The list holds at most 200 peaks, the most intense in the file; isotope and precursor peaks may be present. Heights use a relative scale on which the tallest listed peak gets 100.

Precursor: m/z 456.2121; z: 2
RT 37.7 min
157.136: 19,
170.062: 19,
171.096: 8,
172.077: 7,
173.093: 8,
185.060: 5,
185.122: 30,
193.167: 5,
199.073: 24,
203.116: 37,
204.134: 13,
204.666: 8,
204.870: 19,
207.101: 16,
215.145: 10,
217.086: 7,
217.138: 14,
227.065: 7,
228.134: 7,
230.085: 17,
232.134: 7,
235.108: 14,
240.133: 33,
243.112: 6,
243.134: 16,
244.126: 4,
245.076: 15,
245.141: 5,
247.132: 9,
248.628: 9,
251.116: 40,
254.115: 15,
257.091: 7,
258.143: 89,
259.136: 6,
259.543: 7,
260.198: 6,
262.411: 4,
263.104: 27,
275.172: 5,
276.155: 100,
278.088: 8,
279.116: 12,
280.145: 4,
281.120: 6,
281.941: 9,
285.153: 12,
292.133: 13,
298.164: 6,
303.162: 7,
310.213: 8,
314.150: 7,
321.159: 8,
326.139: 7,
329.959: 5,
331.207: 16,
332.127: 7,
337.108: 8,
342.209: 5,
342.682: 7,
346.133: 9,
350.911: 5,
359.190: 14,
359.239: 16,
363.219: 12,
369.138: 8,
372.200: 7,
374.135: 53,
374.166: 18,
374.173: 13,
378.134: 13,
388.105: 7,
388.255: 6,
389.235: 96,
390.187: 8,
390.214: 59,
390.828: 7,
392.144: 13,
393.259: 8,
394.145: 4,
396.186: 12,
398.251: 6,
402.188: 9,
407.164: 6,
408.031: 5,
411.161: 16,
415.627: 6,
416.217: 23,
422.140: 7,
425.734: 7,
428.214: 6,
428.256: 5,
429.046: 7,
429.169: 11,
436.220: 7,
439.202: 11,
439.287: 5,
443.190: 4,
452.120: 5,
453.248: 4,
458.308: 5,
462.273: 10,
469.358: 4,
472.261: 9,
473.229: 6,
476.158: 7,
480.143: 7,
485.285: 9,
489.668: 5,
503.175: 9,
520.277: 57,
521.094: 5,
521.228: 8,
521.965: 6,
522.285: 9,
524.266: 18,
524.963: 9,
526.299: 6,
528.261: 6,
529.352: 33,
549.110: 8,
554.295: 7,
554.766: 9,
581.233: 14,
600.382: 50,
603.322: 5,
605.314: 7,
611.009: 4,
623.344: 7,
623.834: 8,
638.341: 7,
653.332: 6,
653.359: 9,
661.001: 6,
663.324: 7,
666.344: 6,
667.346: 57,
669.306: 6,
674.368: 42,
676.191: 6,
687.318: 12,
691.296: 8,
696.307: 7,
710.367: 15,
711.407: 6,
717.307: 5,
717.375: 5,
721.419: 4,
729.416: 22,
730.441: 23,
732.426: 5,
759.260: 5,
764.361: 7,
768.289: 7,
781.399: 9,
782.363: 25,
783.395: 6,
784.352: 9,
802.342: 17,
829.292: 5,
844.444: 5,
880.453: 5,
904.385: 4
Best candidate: EDFMIEK - 0.98
Modifications: none; Calculated monoisotopic mass: 910.4106 Da; Mass error: -1.1 ppm; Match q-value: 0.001; Measured neutral mass: 910.410 Da
Interpreted peaks:
227.065: b2-H2O
245.076: b2
258.143: y2-H2O
276.155: y2
374.135: b3-H2O
374.173: MIE internal
389.235: y3
392.144: b3
394.145: DFM internal
520.277: y4
667.346: y5
764.361: y6-H2O
782.363: y6

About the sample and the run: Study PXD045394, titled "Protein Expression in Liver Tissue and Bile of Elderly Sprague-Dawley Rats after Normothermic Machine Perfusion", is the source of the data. Sample species: Rattus norvegicus. Recorded for this sample: strain: Sprague-Dawley; material: liver tissue. Proteins were proteolysed with trypsin. MS/MS acquired on impact II.